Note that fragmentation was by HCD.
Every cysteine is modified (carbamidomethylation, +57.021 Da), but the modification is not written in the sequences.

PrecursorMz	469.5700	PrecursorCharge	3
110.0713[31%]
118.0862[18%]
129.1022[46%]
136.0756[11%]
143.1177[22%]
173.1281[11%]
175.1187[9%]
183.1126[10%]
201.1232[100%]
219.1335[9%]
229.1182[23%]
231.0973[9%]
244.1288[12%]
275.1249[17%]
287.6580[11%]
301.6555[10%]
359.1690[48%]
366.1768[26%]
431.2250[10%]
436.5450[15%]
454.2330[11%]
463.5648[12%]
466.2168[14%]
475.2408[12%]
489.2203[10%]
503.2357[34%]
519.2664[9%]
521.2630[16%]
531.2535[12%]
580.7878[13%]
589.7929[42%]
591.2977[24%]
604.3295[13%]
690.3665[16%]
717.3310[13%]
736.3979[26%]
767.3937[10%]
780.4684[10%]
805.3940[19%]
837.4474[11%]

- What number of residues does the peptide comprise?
  Peptide length = 12 residues.

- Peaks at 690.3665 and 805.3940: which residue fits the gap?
  Observed difference: 115.0275. Matching residue: aspartate (D). Residue mass: 115.0269.

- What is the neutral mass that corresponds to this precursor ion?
  It is 1405.688 Da, since (m/z − 1.00728) × 3 gives that value.

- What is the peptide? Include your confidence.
  #1 DLHHVDVDKTEV 0.99

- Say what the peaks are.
  201.12 is a2, 359.17 is b6^2+, 589.79 is y10^2+, 503.24 is b4, 110.07 is H immonium, 366.18 is b3, 591.30 is y5, 229.12 is b2, 805.39 is y7, 118.09 is y1, 275.12 is int(HH), 690.37 is y6, 521.26 is y9^2+, 466.22 is b8^2+, 717.33 is b6, 580.79 is b10^2+, 475.24 is a4, 244.13 is int(DK), 463.56 is precursor-H2O^3+, 489.22 is int(HHVD), 431.23 is y11^3+, 301.66 is b5^2+, 231.10 is int(TE)